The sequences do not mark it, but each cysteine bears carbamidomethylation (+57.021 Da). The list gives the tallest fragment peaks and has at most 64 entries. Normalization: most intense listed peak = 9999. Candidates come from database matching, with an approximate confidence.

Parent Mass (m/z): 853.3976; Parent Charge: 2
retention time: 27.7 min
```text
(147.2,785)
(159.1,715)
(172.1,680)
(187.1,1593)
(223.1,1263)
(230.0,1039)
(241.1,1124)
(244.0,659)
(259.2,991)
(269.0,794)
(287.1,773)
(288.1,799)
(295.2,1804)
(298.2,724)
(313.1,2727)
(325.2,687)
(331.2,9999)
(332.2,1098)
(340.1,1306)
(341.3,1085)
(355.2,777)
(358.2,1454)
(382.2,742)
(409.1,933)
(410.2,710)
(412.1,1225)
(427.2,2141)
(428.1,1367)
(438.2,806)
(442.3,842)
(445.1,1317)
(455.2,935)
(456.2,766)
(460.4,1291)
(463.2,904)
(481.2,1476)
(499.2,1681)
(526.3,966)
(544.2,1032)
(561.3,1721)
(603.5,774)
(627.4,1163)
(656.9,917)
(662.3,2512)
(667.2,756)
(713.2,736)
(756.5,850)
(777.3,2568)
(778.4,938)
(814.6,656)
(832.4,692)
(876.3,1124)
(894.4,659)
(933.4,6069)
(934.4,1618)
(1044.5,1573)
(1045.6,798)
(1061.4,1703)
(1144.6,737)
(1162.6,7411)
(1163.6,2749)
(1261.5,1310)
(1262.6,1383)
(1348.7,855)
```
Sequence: ADGNSVTQGVDTTQ(deam)PSK [99%]
Chemical formula: C68H112N20O31
Calculated mass: 1704.7802 Da
Precursor mass error: +0.2 ppm
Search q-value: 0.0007
Observed mass: 1704.781 Da
Explained peaks:
147.2,y1
159.1,a2
187.1,b2
244.0,b3
313.1,y3-H2O
331.2,y3
340.1,b4-H2O
358.2,b4
427.2,b5-H2O
442.3,y4-H2O
445.1,b5
460.4,y4
526.3,b6-H2O
544.2,b6
561.3,y5
627.4,b7-H2O
662.3,y6
777.3,y7
778.4,y7+i
876.3,y8
933.4,y9
934.4,y9+i
1044.5,b11
1045.6,b11+i
1061.4,y10
1144.6,y11-H2O
1162.6,y11
1163.6,y11+i
1261.5,y12
1348.7,y13

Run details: Sample: Homo sapiens. Sample conditions: strain: iPSC-derived neural progenitor line GM8330-8; material: nuclear fraction; treatment: CHD8 immunoprecipitation (antibody NB100-60418, C-terminal); extract: co-immunoprecipitate, in-gel trypsin digest. Enzyme: trypsin. Fragmentation was carried out by HCD, with Orbitrap Fusion as the instrument. Fragment masses are of low resolution, good to about 0.5 m/z.